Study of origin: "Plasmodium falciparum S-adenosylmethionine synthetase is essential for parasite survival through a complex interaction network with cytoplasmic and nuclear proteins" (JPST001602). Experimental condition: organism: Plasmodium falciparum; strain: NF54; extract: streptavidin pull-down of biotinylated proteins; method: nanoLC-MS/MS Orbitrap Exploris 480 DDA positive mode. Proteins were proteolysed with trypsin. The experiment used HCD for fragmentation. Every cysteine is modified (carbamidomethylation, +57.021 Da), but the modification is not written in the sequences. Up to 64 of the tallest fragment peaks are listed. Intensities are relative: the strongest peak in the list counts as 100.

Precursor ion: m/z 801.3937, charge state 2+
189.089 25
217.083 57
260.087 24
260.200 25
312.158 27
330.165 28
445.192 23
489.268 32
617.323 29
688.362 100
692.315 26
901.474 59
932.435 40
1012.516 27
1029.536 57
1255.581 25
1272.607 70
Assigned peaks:
y2	260.200
y4	489.268
y5	617.323
y6	688.362
y8	901.474
y9	1029.536
y11	1272.607
b2	217.083
b3	330.165
b4	445.192
y9-NH3	1012.516
y11-NH3	1255.581
b3-H2O	312.158
a2	189.089
Best candidate: DTIDQQNVAQDNLK [secure]
Precursor error: +2.2 ppm
Share of listed intensity explained: 87%
Bonds covered: 9 of 13
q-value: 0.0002
Measured neutral mass: 1600.773 Da